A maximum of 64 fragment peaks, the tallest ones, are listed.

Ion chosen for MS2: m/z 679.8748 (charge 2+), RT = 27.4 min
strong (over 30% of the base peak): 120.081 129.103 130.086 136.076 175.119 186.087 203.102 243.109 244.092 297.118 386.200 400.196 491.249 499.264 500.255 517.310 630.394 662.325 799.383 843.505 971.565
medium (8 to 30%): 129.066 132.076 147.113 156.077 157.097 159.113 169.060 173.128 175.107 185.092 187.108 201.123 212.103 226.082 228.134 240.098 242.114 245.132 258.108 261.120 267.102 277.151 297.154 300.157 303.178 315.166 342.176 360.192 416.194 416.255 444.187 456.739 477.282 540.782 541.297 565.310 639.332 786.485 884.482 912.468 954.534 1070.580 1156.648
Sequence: TTGQQGGVLTLQR [firm, 99%]
Bonds covered: 8 of 12 | Taxon: Mus musculus | Peptide ends: one end was not made by the enzyme | Stretches of unproven order: G3-Q4, G7-V8, T10-L11
What each peak is:
175.107: a2+
175.119: y1+
185.092: b2-H2O+
203.102: b2+
242.114: b3-H2O+
243.109: int. QGG
303.178: y2+
342.176: int. QGGV
477.282: y9-H2O++
517.310: y4+
630.394: y5+
786.485: y7+
843.505: y8+
954.534: y9-NH3+
971.565: y9+
1156.648: y11+

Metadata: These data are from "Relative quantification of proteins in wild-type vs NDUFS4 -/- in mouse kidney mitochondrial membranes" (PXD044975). Species: Mus musculus. Conditions of this sample: material: kidney mitochondrial membranes; genotype: wild type; health: healthy; time: age 4-5 weeks. Proteins were cut into peptides with trypsin. Measured on Q Exactive HF (HCD).